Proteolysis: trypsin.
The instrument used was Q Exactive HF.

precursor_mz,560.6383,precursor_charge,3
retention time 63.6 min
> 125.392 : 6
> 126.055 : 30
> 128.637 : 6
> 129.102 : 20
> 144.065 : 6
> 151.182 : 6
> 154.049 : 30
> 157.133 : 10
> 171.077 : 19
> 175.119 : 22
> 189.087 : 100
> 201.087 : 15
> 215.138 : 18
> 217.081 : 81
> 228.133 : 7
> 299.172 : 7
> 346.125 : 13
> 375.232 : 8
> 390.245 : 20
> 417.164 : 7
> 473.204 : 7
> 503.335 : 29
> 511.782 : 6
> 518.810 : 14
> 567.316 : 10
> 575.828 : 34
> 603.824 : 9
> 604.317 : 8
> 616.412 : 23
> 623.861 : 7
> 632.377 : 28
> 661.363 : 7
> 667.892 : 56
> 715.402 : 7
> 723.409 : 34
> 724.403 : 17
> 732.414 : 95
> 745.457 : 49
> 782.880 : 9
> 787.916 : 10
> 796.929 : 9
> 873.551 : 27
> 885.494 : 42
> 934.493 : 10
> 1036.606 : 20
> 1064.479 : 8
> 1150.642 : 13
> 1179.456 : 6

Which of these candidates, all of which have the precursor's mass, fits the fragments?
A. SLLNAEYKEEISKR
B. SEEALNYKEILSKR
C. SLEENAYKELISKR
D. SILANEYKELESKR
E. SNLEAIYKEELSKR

B, which is SEEALNYKEILSKR. A count of matched b and y ions gives 5 for A, 18 for B, 10 for C, 4 for D and 5 for E.

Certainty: very high
Labelled peaks: y1 (175.12); a2 (189.09); internal-EA (201.09); b2 (217.08); internal-LN (228.13); internal-ALN (299.17); b3 (346.13); y3 (390.25); b4 (417.16); y4 (503.34); y8^2+ (518.81); y9-NH3^2+ (567.32); y9^2+ (575.83); y5 (616.41); y10-NH3^2+ (623.86); y10^2+ (632.38); y11^2+ (667.89); y12-H2O^2+ (723.41); y12^2+ (732.41); y6 (745.46); y13-H2O^2+ (787.92); y13^2+ (796.93); y7 (873.55); y8 (1036.61); b9 (1064.48); y9 (1150.64)